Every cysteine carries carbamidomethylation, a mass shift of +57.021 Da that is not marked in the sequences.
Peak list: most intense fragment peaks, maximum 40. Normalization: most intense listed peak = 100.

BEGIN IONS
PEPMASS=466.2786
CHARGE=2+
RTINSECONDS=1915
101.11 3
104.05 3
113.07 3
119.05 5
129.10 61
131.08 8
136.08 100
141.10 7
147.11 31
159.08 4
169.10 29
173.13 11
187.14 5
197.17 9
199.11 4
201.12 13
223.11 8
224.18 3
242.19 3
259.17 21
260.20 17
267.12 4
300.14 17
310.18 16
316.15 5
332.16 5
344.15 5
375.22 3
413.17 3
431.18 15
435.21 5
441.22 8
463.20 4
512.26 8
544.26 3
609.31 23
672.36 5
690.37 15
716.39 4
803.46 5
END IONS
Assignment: KISIDDIK (prob. 99%)
Mods: none
Elemental formula: C41H74N10O14
Precursor mass error: +4.3 ppm
Share of listed intensity explained: 29%
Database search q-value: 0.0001
Neutral mass: 930.543 Da
Stretches of unproven order: S3-D5
Peaks accounted for: a1 (101.11), y1-H2O (129.10), y1 (147.11), b2-H2O (224.18), b2 (242.19), y2 (260.20), y3 (375.22), b6 (672.36), y6 (690.37), y7 (803.46)

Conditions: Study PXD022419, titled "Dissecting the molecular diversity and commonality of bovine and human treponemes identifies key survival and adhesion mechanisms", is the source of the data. The sample: organism: Treponema sp. T19; material: cell pellet. Protease used: trypsin. Acquired on Q Exactive.